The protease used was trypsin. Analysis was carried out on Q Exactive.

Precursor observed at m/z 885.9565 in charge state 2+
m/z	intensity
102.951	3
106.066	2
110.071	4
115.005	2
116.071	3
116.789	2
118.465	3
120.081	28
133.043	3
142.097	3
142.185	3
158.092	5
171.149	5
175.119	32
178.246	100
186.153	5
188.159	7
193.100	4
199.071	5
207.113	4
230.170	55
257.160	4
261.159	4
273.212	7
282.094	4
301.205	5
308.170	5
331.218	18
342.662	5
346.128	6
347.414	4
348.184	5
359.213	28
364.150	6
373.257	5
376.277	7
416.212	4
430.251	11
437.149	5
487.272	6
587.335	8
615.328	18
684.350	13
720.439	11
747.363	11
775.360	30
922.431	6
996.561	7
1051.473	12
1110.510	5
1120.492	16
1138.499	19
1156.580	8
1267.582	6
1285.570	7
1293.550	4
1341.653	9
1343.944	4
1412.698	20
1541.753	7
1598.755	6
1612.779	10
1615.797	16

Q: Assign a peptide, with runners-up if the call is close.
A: [TMT6plex]-EAGQC[Carbamidomethyl]FESFLVVR
Certainty: secure
Also possible: none found

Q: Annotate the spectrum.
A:
y1	175.119
y3	373.257
y6	720.439
y8	996.561
y9	1156.580
y11	1341.653
y12	1412.698
b1	359.213
b2	430.251
b3	487.272
b4	615.328
b5	775.360
b6	922.431
b7	1051.473
b8	1138.499
b9	1285.570
y1-NH3	158.092
y2-NH3	257.160
b8-H2O	1120.492
a1	331.218
a4	587.335
a5	747.363
a8	1110.510
internal FL	261.159
internal FES	364.150
internal C[Carbamidomethyl]FE	437.149
immonium F	120.081
immonium C(cam)	133.043
whole tag	230.170

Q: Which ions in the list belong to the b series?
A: b1, b2, b3, b4, b5, b6, b7, b8 and b9.